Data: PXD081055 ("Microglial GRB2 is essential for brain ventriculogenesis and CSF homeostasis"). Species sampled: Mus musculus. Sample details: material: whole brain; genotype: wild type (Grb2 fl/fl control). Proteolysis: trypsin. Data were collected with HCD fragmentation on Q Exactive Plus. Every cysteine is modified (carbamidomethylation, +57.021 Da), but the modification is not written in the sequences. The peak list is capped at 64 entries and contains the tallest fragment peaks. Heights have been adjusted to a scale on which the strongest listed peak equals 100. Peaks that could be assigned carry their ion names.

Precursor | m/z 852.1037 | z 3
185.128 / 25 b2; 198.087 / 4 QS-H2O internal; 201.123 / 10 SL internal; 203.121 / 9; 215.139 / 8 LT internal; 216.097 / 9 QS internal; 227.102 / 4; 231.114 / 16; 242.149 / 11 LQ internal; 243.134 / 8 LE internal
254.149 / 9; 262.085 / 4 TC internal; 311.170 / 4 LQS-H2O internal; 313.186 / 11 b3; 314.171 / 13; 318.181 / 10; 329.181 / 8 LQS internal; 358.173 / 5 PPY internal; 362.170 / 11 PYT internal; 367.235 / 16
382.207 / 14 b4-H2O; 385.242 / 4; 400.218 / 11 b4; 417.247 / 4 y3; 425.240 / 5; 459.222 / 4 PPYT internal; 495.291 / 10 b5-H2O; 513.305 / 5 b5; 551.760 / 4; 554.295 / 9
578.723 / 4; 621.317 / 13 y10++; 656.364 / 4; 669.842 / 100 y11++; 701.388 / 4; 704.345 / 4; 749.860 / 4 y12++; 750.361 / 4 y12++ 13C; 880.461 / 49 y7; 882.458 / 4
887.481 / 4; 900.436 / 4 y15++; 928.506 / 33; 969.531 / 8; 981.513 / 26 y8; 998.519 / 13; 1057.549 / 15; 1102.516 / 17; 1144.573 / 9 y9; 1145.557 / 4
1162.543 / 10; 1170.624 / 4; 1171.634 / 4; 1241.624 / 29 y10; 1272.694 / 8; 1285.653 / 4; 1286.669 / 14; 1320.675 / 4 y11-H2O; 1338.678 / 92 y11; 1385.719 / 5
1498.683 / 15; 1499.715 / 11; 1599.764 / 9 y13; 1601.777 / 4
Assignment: ALQSLLESLTCPPYTPTQHLER
Confidence: 0.99
PTMs: only the fixed ones
Formula: C112H180N30O36S
Monoisotopic mass: 2553.2897 Da
Precursor mass error: -0.2 ppm
Matched intensity: 64%
Cleavages seen: 13 of 21
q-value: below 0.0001
Source protein: CYFIP-related Rac1 interactor A (Cyria, Q8BHZ0)
Precursor neutral mass: 2553.289 Da
Stretches of unproven order: A1-L2, L6-E7, S8-L9, P16-H19, L20-R22